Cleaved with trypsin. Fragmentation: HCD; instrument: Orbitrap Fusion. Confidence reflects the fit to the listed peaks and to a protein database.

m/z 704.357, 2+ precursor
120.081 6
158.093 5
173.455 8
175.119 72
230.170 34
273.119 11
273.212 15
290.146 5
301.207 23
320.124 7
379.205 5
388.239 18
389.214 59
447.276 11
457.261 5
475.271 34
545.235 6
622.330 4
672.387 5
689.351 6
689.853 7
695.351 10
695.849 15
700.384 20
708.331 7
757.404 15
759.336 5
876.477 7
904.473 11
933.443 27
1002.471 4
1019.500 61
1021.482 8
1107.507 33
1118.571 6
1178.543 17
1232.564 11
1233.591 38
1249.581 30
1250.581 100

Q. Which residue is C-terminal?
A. R, that is, arginine.

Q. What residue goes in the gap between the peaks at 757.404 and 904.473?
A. Subtraction gives 147.069, which matches the residue mass of phenylalanine (F) (147.068).

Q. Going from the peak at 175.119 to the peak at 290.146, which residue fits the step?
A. The residue matching the gap of 115.027 is aspartate (D), residue mass 115.027.

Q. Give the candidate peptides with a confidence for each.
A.
1. (+229.16)-ASSPQGFDVDR, probability 99%

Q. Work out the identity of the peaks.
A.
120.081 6 imm(F)
158.093 5 y1-NH3+
173.455 8 unknown
175.119 72 y1+
230.170 34 tag ion
273.119 11 y2-NH3+
273.212 15 a1+
290.146 5 y2+
301.207 23 b1+
320.124 7 internal-GFD
379.205 5 unknown
388.239 18 b2+
389.214 59 y3+
447.276 11 a3+
457.261 5 b3-H2O+
475.271 34 b3+
545.235 6 internal-PQGFD
622.330 4 unknown
672.387 5 a5+
689.351 6 unknown
689.853 7 unknown
695.351 10 parent-H2O++
695.849 15 parent-NH3++
700.384 20 b5+
708.331 7 y6+
757.404 15 b6+
759.336 5 unknown
876.477 7 a7+
904.473 11 b7+
933.443 27 y8+
1002.471 4 b8-NH3+
1019.500 61 b8+
1021.482 8 unknown
1107.507 33 y10+
1118.571 6 b9+
1178.543 17 unknown
1232.564 11 unknown
1233.591 38 b10+
1249.581 30 unknown
1250.581 100 unknown

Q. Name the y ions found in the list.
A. y1, y2, y3, y6, y8 and y10.

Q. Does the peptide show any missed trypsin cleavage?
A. No missed cleavages.

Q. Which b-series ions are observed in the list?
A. b1, b2, b3, b5, b6, b7, b8, b9 and b10.